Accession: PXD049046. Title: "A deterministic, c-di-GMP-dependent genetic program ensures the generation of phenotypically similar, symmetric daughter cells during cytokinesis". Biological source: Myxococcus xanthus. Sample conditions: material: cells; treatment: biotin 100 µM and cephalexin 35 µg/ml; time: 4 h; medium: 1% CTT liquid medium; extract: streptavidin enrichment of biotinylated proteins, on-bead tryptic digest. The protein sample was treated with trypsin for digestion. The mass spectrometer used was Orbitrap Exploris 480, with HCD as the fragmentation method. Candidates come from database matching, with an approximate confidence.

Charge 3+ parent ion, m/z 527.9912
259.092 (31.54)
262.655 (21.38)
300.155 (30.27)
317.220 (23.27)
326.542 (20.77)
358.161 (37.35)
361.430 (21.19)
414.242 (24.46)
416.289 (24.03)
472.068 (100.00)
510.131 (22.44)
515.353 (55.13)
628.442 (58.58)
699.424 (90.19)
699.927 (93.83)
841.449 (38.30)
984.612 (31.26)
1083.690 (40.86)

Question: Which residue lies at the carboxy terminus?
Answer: K, lysine.

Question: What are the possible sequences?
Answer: AIGEKVENLLVVGIK
Probability correct: 0.99

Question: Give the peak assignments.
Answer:
* 317.22 = y(3)+
* 416.29 = y(4)+
* 515.35 = y(5)+
* 628.44 = y(6)+
* 984.61 = y(9)+
* 1083.69 = y(10)+
* 699.42 = y(13)++
* 841.45 = b(8)+
* 300.16 = IGE internal
* 699.93 = y(13)++ iso1

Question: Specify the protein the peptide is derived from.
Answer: BON domain-containing protein (HNV28_29330, A0A4Y6C910), residues 211 to 225 (other genes whose proteins hold it: 1).

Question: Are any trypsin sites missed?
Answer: 1: after K5.

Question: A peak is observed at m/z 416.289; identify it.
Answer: The signal at m/z 416.289 corresponds to y(4)+, namely the last 4 residues (VGIK), charge 1+.